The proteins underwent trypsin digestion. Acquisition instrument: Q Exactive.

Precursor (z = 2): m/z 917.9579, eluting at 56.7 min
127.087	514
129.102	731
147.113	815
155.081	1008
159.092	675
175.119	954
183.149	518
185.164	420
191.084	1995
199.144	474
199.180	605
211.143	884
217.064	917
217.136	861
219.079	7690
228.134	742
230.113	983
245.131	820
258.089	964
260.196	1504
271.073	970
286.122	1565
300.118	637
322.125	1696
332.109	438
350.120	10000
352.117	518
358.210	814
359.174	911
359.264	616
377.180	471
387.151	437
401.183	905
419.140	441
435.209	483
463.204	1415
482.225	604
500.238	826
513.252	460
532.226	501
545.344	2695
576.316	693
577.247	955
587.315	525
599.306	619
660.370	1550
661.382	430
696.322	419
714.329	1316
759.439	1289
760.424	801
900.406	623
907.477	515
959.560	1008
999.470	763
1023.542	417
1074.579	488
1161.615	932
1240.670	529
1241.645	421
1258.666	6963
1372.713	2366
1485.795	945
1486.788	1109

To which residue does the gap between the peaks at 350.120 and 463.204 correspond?
They sit 113.084 apart, and that matches leucine or isoleucine (L/I) (residue mass 113.084).

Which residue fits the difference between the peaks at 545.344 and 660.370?
The gap comes to 115.026. The residue that fits is aspartate (D), residue mass 115.027.

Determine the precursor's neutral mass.
With 1.00728 as the proton mass, (m/z − 1.00728) × 2 = 1833.901 Da.

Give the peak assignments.
- 129.102: y1-H2O
- 147.113: y1
- 155.081: b2-CH4SO
- 159.092: W immonium
- 191.084: a2
- 217.136: ML-CO internal
- 219.079: b2
- 228.134: LN internal
- 245.131: ML internal
- 260.196: y2
- 286.122: b3-CH4SO
- 300.118: PSD internal
- 322.125: a3
- 332.109: b3-H2O
- 350.120: b3
- 359.174: MLN internal
- 359.264: y3
- 387.151: PSDS internal
- 401.183: VDW internal
- 435.209: a4
- 463.204: b4
- 500.238: PSDSI internal
- 513.252: b5-CH4SO
- 545.344: y4
- 577.247: b5
- 599.306: PSDSIV internal
- 660.370: y5
- 759.439: y6
- 959.560: y8
- 1074.579: y9
- 1161.615: y10
- 1241.645: y11-NH3
- 1258.666: y11
- 1372.713: y12
- 1485.795: y13
- 1486.788: y13 M+1

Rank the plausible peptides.
1. M(+15.99)AMLNPSDSIVDWVLK (confidence 98%)